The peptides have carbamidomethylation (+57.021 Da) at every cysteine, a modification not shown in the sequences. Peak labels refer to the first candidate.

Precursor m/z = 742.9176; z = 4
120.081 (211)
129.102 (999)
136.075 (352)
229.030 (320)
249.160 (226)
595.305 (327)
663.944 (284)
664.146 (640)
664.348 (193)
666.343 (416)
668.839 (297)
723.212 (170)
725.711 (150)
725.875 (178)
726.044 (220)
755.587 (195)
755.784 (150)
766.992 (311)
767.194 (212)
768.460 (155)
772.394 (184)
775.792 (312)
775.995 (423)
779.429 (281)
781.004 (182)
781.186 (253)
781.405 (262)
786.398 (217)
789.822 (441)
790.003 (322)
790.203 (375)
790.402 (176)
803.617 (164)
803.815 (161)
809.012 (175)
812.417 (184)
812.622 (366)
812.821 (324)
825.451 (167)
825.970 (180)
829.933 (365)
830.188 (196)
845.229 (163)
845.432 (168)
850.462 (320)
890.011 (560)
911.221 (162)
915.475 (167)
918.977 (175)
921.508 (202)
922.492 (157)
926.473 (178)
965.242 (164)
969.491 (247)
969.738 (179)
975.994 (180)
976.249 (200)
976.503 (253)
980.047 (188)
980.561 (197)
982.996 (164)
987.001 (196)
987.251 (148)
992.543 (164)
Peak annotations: 595.305 y5, 666.343 y6, 779.429 y7, 850.462 y8, 921.508 y9, 992.543 y10, 768.460 b15^2+, 890.011 b17^2+, 129.102 y1-H2O, 980.047 b19-H2O^2+, 980.561 b19-NH3^2+, 136.075 Imm-Y
Hits:
1) KDAGTIAGLNVLRIINEPTAAAIAYGLDK (prob. 90%)
Calculated mass: 2967.6393 Da
Protein's organism: Homo sapiens
Measured neutral mass: 2967.641 Da
Order not fixed by the main ion series: K1-I15, N16-E17, P18-T19, Y25-K29

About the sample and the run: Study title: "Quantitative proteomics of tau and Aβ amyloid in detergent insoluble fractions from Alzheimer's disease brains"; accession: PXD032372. Species: Homo sapiens. Recorded for this sample: material: frontal cortex; clinical group: Alzheimer's disease. Proteins were digested with Lys-N. Acquisition details: instrument Orbitrap Eclipse, fragmentation HCD.